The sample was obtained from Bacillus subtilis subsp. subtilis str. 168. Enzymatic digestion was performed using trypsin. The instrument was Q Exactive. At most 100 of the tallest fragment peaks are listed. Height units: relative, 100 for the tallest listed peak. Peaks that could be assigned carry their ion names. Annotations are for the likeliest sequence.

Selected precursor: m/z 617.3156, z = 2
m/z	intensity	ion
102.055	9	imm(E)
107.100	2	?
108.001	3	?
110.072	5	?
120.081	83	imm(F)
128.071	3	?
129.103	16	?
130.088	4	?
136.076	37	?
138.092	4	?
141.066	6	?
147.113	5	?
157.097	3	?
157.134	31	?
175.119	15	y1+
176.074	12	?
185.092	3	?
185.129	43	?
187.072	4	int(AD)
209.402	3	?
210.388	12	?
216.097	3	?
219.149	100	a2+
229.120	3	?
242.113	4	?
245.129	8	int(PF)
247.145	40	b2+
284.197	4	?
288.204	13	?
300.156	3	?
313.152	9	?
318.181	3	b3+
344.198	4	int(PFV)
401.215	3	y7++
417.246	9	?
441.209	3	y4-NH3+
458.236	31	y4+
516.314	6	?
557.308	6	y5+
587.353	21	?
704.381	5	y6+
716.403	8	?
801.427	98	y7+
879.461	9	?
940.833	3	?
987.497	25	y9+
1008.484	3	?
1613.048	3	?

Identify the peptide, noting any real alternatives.
FVADPFVPGER
Certainty: 99%
Alternatives: -

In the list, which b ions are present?
b2 and b3.

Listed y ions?
y1, y4, y5, y6, y7 and y9.

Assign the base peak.
At m/z 219.149: a2+, corresponding to the first 2 residues (FV), charge 1+, minus CO.

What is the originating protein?
Surfactin synthase subunit 1 (srfAA, P27206), residues 2900 to 2910; the same sequence is also encoded elsewhere (other genes: 1).